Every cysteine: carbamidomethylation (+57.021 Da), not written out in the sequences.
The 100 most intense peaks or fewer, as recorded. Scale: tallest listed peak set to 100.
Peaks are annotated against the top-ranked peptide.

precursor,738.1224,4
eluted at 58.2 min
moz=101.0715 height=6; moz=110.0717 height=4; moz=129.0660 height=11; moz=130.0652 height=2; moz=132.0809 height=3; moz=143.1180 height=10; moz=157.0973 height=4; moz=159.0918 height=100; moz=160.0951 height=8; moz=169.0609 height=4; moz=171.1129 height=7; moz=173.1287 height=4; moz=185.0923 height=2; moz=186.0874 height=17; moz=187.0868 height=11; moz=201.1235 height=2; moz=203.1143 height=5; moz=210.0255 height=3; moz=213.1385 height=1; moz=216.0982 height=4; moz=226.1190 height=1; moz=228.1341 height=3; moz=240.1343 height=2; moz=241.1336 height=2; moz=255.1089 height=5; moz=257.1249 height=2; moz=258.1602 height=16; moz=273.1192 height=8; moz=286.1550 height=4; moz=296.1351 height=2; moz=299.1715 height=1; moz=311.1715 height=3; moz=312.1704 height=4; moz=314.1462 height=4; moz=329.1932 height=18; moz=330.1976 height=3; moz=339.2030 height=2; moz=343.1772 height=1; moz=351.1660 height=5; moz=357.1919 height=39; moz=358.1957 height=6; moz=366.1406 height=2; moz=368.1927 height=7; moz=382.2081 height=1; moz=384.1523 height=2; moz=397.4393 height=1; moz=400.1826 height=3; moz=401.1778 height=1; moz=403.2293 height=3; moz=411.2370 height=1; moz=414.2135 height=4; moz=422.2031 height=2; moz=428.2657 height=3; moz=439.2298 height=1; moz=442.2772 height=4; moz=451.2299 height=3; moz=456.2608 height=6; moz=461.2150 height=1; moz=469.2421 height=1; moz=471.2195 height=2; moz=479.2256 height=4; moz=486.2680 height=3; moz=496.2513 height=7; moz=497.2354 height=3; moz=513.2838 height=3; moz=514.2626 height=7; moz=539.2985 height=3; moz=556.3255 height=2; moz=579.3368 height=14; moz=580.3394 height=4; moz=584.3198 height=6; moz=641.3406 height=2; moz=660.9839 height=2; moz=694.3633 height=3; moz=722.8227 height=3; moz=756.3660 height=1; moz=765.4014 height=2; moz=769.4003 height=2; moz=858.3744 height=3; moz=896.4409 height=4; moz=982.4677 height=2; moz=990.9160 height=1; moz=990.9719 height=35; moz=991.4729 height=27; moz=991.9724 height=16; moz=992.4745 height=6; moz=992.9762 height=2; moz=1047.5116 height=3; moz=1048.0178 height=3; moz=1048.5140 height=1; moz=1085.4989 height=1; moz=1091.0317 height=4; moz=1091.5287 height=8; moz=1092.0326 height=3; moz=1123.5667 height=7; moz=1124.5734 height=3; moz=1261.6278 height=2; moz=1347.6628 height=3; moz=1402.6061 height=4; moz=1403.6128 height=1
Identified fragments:
329.1932 y3+
442.2772 y4+
579.3368 y5+
694.3633 y6+
765.4014 y7+
896.4409 y8+
1123.5667 y11+
1347.6628 y13+
990.9719 y19++
660.9839 y19+++
1047.5116 y20++
1091.0317 y21++
171.1129 b2+
357.1919 b3+
456.2608 b4+
513.2838 b5+
584.3198 b6+
641.3406 b7+
769.4003 b8+
312.1704 y3-NH3+
143.1180 a2+
428.2657 a4+
556.3255 a6+
129.0660 int GA
157.0973 int VG
173.1287 int SL-CO
185.0923 int PS
186.0874 int GQ
201.1235 int SL
216.0982 int QS
228.1341 int VGA
255.1089 int GQS-H2O
257.1249 int AGQ
258.1602 int WV-CO
273.1192 int GQS
286.1550 int WV
314.1462 int GAGQ
343.1772 int WVG
400.1826 int PSSQ
414.2135 int WVGA
471.2195 int PSSQA
101.0715 Q immonium
110.0717 H immonium
159.0918 W immonium
160.0951 W immonium iso1
330.1976 y3+ iso1
358.1957 b3+ iso1
580.3394 y5+ iso1
991.4729 y19++ iso1
991.9724 y19++ iso2
992.4745 y19++ iso3
1048.0178 y20++ iso1
1048.5140 y20++ iso2
1091.5287 y21++ iso1
1092.0326 y21++ iso2
1124.5734 y11+ iso1
Peptide: GLWVGAGQSLPSSQAYSHGGLMADHLPGR 0.99
Formula: C129H197N39O39S | Calculated mass: 2948.4352 Da | Precursor mass error: +8.6 ppm | Order taken from the database: G1-L2, P11-Y16, S17-H18, G19-L21, P27-R29

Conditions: Organism: Homo sapiens. Recorded for this sample: strain: U2OS; material: cells; method: Q Exactive HF; fraction: F5. Enzyme used for proteolysis: trypsin. Fragmentation = HCD.